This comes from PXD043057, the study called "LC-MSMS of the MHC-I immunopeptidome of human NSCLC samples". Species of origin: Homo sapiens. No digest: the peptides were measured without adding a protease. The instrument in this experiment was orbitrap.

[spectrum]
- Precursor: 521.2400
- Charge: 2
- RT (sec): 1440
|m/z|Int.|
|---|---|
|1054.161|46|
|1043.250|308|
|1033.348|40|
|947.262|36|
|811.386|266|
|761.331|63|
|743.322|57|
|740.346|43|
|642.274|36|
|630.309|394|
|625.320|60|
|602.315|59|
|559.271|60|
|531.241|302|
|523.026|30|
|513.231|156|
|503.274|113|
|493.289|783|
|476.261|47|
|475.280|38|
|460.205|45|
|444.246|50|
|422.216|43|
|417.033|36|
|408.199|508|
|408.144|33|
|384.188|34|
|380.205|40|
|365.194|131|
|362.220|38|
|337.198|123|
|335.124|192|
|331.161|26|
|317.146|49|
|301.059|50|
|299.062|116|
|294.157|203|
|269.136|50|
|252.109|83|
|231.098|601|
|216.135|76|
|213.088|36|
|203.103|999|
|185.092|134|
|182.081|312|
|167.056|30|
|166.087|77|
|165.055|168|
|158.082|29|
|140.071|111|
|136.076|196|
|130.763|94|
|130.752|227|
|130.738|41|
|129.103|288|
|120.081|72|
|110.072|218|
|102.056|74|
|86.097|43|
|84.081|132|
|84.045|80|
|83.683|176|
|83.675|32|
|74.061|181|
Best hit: TEADSKEVY
Reliability: 99%
Next best: none
Mods: none
Molecular formula: C44H68N10O19
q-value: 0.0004
Protein's organism: Homo sapiens
Precursor neutral mass: 1040.465 Da
Ions assigned: y1 182.081, y5 625.320, y6 740.346, y7 811.386, b2 231.098, b7 761.331, b2-H2O 213.088, b7-H2O 743.322, a1 74.061, a2 203.103, int(DSK) 331.161, int(SKEV) 444.246, int(DSKE) 460.205, E-H2O immonium 84.045, K-NH3 immonium 84.081, E immonium 102.056, Y immonium 136.076